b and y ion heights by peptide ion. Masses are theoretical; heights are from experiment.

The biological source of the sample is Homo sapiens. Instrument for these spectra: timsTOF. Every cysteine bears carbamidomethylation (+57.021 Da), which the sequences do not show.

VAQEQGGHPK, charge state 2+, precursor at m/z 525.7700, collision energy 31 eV
<pre>
244.166	83% <y2>;
299.171	54% <b3>;
495.267	100% <y5>;
623.326	49% <y6>;
752.369	49% <y7>;
880.427	76% <y8>;
951.464	60% <y9>
</pre>

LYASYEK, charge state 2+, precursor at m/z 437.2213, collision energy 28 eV
<pre>
439.219	51% <y3>;
526.251	49% <y4>;
597.288	100% <y5>;
598.287	26% <b5>;
760.351	88% <y6>
</pre>

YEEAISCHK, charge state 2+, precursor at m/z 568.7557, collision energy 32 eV
<pre>
284.172	52% <y2>;
293.113	38% <b2>;
422.156	5% <b3>;
444.202	76% <y3>;
493.193	43% <b4>;
531.234	60% <y4>;
606.277	55% <b5>;
644.318	62% <y5>;
715.356	62% <y6>;
844.398	100% <y7>;
973.441	18% <y8>
</pre>

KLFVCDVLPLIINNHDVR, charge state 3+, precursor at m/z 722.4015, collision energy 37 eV
<pre>
274.187	100% <y2>;
488.323	15% <b4>;
526.273	51% <y4>;
536.797	62% <b9++>;
547.309	55% <y9++>;
595.836	92% <y10++>;
640.316	35% <y5>;
648.354	66% <b5>;
652.378	92% <y11++>;
754.359	50% <y6>;
763.381	25% <b6>;
839.441	59% <y14++>;
862.449	32% <b7>;
867.443	83% <y7>;
975.533	50% <b8>;
980.527	14% <y8>;
1093.611	15% <y9>;
1185.670	56% <b10>;
1190.664	29% <y10>
</pre>

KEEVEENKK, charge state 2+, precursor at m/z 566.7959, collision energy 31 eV
<pre>
387.187	100% <b3>;
518.293	93% <y4>;
647.336	95% <y5>;
744.341	63% <b6>;
858.384	91% <b7>;
875.447	49% <y7>;
986.479	44% <b8>;
1004.490	91% <y8>
</pre>

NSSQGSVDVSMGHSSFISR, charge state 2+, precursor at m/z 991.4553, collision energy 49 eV
<pre>
262.151	63% <y2>;
474.194	77% <b5>;
522.303	58% <y4>;
561.226	53% <b6>;
609.336	53% <y5>;
696.367	99% <y6>;
775.322	37% <b8>;
833.426	52% <y7>;
874.390	100% <b9>;
890.448	81% <y8>;
1021.488	72% <y9>;
1108.520	63% <y10>;
1322.616	47% <y12>;
1421.684	59% <y13>;
1508.716	55% <y14>
</pre>

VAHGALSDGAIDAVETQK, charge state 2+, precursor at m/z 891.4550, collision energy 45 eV
<pre>
308.172	43% <b3>;
365.193	100% <b4>;
376.219	30% <y3>;
436.230	84% <b5>;
505.262	30% <y4>;
549.314	55% <b6>;
636.346	33% <b7>;
675.367	32% <y6>;
751.373	55% <b8>;
790.394	25% <y7>;
808.395	26% <b9>;
879.432	14% <b10>;
974.515	76% <y9>;
992.516	57% <b11>;
1031.537	23% <y10>;
1107.543	31% <b12>;
1233.596	29% <y12>;
1277.648	33% <b14>;
1346.680	16% <y13>
</pre>

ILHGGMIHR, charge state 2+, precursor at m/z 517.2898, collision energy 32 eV
<pre>
364.234	28% <b3>;
478.277	13% <b5>;
613.324	32% <y5>;
670.345	100% <y6>;
807.404	74% <y7>
</pre>